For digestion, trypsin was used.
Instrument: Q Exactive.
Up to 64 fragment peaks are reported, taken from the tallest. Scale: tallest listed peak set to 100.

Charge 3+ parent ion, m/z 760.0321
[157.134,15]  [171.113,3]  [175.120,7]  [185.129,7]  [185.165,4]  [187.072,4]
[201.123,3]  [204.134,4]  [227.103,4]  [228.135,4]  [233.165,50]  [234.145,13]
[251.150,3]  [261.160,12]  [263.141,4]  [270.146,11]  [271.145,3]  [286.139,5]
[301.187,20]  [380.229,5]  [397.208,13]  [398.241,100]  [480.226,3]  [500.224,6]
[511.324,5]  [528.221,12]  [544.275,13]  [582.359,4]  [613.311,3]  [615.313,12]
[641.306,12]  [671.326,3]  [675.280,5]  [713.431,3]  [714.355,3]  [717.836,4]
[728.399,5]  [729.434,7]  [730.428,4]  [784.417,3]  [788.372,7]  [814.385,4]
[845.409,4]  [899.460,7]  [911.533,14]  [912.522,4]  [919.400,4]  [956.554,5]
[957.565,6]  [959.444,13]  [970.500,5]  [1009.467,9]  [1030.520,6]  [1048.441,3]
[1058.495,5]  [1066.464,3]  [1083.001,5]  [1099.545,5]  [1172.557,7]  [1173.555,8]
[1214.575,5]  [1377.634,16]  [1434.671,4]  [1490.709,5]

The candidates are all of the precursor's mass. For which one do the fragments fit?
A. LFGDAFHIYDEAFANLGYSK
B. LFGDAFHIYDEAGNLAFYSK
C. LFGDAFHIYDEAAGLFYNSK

LFGDAFHIYDEAGNLAFYSK, labeled B. Per candidate, the matched b and y ions number 13 for A, 16 for B and 12 for C.

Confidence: 99%
Fragment annotation: a2 233.165, y2 234.145, b2 261.160, y3 397.208, y4 544.275, y5 615.313, y6 728.399, b7 788.372, y14++ 814.385, y8 899.460, y9 970.500, y18++ 1009.467, y19++ 1083.001, y10 1099.545, y11 1214.575, y12 1377.634, y13 1490.709
Likely co-fragmented peptide: TMRPEVMGGVGGFGGLFALPPGK (3+, m/z 759.06): y2 204.134, y3 301.187, y4 398.241, y5 511.324, y6 582.359, y7 729.434, y10 956.554, b9 959.444, b12 1172.557